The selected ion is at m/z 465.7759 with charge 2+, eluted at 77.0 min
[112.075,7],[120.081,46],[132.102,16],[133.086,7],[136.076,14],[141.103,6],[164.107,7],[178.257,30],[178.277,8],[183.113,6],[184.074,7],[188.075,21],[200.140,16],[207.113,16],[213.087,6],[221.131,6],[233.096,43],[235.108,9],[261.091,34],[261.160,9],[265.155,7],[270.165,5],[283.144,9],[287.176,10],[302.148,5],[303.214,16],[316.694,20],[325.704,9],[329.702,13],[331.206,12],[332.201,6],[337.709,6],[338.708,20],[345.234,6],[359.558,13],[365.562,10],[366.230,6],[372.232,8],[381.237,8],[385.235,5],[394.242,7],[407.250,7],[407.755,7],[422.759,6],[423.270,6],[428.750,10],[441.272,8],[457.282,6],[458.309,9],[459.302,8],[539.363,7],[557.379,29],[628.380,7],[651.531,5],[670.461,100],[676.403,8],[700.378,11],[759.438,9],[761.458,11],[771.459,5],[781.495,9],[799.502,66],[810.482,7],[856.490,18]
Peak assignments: 132.102 [y1 +L]; 458.309 [y4 +RAV]; 557.379 [y5 +V]; 670.461 [y6 +L]; 799.502 [y7 +E]; 261.091 [b2 +ME]; 700.378 [b6]; 781.495 [y7-H2O]; 233.096 [a2]
Call: MELVRAVL, 0.98
Modified residues: none | Calculated monoisotopic mass: 929.5368 Da | Matched intensity: 36% | Cleavages seen: 6 of 7 | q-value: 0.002 | Order taken from the database: R5-A6

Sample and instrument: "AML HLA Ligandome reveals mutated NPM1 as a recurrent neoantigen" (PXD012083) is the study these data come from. The sample derives from Homo sapiens. The sample: clinical group: acute myeloid leukemia; extract: HLA-bound peptides (immunoprecipitation). Digestion protocol: none (no protease). How were the ions fragmented? By HCD.